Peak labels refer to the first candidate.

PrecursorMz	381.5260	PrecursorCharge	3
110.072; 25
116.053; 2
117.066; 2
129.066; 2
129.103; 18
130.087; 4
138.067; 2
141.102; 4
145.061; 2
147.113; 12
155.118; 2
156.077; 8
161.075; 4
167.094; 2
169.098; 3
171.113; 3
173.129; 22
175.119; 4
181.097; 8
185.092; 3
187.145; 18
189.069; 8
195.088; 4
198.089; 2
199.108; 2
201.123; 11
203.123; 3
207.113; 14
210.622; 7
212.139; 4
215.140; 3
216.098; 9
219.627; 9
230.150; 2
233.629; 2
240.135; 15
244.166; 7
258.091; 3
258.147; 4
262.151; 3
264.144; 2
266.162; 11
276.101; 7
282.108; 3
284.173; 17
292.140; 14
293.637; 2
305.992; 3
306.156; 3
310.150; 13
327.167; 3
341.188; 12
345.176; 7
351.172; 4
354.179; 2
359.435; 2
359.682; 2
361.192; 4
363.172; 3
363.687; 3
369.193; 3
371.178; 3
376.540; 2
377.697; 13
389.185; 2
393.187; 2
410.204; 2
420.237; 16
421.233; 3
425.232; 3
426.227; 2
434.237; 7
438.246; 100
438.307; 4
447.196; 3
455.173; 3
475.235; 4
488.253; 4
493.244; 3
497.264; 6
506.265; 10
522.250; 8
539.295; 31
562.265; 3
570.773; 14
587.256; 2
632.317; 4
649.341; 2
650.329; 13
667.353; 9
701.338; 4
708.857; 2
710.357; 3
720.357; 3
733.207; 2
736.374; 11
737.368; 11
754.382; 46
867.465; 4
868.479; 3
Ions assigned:
mz,ion
147.113,y1
284.173,y2
438.246,y4
219.627,y4(2+)
539.295,y5
667.353,y6
754.382,y7
377.697,y7(2+)
867.465,y8
434.237,y8(2+)
506.265,y10(2+)
189.069,b2
276.101,b3
389.185,b4
129.103,y1-H2O
130.087,y1-NH3
266.162,y2-H2O
420.237,y4-H2O
649.341,y6-H2O
650.329,y6-NH3
736.374,y7-H2O
425.232,y8-H2O(2+)
497.264,y10-H2O(2+)
258.091,b3-H2O
371.178,b4-H2O
587.256,b6-NH3
161.075,a2
361.192,a4
117.066,int. GS-CO
145.061,int. GS
167.094,int. GH-CO
171.113,int. TP-CO
173.129,int. SL-CO
181.097,int. TP-H2O
195.088,int. GH
198.089,int. SQ-H2O
199.108,int. TP
201.123,int. SL
216.098,int. SQ
240.135,int. GSL-H2O
258.147,int. GSL
292.140,int. PGH
327.167,int. QTP
345.176,int. GSLS
393.187,int. TPGH
110.072,immonium H
Proposed peptide: MGSLSQTPGHK (confidence 99%)
Modified residues: none
Formula: C47H79N15O16S
Precursor error: +1.0 ppm
Taxon: Homo sapiens
Residues the ladder does not order: P8-G9

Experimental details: Taxon: Homo sapiens. Frag. method: HCD.